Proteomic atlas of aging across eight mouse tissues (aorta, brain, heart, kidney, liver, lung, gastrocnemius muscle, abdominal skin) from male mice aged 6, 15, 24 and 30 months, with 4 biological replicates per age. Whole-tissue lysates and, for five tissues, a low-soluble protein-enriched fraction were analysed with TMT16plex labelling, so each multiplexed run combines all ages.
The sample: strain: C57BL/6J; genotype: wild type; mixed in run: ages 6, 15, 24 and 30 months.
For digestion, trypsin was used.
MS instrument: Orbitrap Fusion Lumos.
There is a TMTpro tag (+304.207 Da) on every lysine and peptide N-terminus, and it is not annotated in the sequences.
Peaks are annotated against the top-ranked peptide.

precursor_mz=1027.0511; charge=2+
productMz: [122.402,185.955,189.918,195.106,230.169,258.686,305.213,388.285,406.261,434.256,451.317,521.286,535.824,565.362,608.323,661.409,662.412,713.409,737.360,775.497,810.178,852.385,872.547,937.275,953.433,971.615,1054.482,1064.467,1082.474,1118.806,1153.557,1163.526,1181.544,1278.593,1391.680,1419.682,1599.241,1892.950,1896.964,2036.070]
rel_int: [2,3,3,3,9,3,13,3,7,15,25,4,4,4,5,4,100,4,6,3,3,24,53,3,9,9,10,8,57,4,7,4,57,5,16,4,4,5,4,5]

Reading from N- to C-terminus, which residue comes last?
Lysine, K.

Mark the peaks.
451.317 y1
565.362 y2
662.412 y3
775.497 y4
872.547 y5
971.615 y6
434.256 b1
521.286 b2
608.323 b3
737.360 b4
852.385 b5
953.433 b6
1082.474 b7
1181.544 b8
1278.593 b9
1391.680 b10
1064.467 b7-H2O
1163.526 b8-H2O
406.261 a1
1054.482 a7
305.213 tag ion

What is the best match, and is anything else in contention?
#1 ESSEDTEVPLPNK - firm, 99%

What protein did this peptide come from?
Protein SON (Son, Q9QX47), residues 1726 to 1738.